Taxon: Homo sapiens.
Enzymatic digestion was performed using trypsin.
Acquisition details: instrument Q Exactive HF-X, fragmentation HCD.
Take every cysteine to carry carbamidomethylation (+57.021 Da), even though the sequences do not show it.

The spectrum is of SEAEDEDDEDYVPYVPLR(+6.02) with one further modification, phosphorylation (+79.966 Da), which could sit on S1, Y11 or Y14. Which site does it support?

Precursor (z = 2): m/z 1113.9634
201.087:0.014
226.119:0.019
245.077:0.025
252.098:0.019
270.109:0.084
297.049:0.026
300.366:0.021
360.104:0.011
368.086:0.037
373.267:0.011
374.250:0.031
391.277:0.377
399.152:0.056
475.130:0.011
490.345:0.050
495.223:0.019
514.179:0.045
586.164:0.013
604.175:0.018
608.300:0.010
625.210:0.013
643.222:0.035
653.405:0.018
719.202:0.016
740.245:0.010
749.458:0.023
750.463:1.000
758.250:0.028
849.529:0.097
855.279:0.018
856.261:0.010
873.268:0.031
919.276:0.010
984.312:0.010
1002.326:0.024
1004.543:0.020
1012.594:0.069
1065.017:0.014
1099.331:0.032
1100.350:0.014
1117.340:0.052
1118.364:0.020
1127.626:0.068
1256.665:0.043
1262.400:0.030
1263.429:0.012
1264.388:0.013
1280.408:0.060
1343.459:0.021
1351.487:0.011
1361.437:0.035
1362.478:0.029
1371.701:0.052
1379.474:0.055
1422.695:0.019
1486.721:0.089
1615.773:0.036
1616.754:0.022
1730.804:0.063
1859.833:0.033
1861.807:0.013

ion(s): y8 at 1012.594, y9 at 1127.626 and y12 at 1486.721 | fits: S1 | does not fit: Y11. y6 at 750.463, y7 at 849.529 and y12 at 1486.721 can be explained by S1 but not by Y14. Result: site S1, S(+79.97)EAEDEDDEDYVPYVPLR(+6.02).

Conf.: 99%
Labelled peaks: 750.463 = y6, 391.277 = y3, 849.529 = y7, 1486.721 = y12, 270.109 = b3-H3PO4, 1012.594 = y8, 1127.626 = y9, 1730.804 = y14, 1280.408 = b11-H3PO4, 399.152 = b4-H3PO4, 1379.474 = b12-H3PO4, 1117.340 = b10-H3PO4, 1371.701 = y11, 490.345 = y4, 514.179 = b5-H3PO4, 1256.665 = y10, 368.086 = b3, 1615.773 = y13, 643.222 = b6-H3PO4, 1859.833 = y15, 374.250 = y3-NH3, 758.250 = b7-H3PO4, 297.049 = b2, 245.077 = internal ED, 1002.326 = b9-H3PO4, 653.405 = y5, 201.087 = internal EA, 360.104 = internal DED, 475.130 = internal DEDD, 373.267 = y3-H2O